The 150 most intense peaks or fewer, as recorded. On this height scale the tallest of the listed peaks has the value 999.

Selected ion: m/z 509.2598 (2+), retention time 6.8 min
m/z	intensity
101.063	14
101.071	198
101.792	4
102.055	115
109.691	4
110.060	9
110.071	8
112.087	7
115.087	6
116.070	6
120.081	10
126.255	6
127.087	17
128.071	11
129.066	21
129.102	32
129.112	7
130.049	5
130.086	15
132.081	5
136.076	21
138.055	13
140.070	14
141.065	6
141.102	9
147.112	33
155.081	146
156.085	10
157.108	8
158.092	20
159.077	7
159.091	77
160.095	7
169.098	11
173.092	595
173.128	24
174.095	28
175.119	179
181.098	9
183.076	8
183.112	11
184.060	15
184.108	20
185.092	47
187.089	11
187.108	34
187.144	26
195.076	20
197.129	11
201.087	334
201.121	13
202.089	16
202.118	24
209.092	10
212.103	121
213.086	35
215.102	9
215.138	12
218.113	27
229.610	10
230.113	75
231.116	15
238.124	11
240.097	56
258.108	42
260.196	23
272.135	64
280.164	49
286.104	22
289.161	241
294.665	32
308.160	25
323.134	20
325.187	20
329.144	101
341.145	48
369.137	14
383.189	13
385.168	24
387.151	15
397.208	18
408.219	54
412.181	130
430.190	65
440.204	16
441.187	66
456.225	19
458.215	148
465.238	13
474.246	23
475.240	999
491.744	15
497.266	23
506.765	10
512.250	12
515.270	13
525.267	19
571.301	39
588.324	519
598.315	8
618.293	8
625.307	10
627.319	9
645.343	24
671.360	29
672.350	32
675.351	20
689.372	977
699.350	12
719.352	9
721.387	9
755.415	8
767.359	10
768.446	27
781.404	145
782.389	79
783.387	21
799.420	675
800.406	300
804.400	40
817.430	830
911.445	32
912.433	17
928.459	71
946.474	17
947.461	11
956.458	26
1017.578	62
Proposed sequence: AEQTIWNR
ID confidence: 99%
Next best: none close
Formula: C44H68N14O14 | Monoisotopic mass: 1016.5039 Da | Explained intensity: 79% | Bonds covered: 7 of 7 | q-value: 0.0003 | Observed mass: 1016.505 Da | Residues the ladder does not order: none
Annotation:
101.071	imm. Q
102.055	imm. E
112.087	imm. R-NH3
129.112	imm. R
157.108	y1-H2O
158.092	y1-NH3
159.091	imm. W
160.095	imm. W iso1
173.092	a2
174.095	a2 iso1
175.119	y1
183.076	b2-H2O
187.144	int(TI-CO)
197.129	int(TI-H2O)
201.087	b2
202.089	b2 iso1
202.118	int(QT-CO)
212.103	int(QT-H2O)
215.138	int(TI)
230.113	int(QT)
231.116	int(QT) iso1
240.097	int(EQ-H2O)
258.108	int(EQ)
272.135	y2-NH3
289.161	y2
294.665	y4(2+)
329.144	b3
412.181	b4-H2O
430.190	b4
458.215	y3-NH3
475.240	y3
525.267	b5-H2O
571.301	y4-NH3
588.324	y4
671.360	y5-H2O
672.350	y5-NH3
689.372	y5
799.420	y6-H2O
800.406	y6-NH3
817.430	y6
928.459	y7-H2O
946.474	y7

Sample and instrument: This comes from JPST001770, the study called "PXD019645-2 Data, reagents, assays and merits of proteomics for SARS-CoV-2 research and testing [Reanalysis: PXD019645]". Proteins were proteolysed with trypsin. The data come from Orbitrap Fusion Lumos.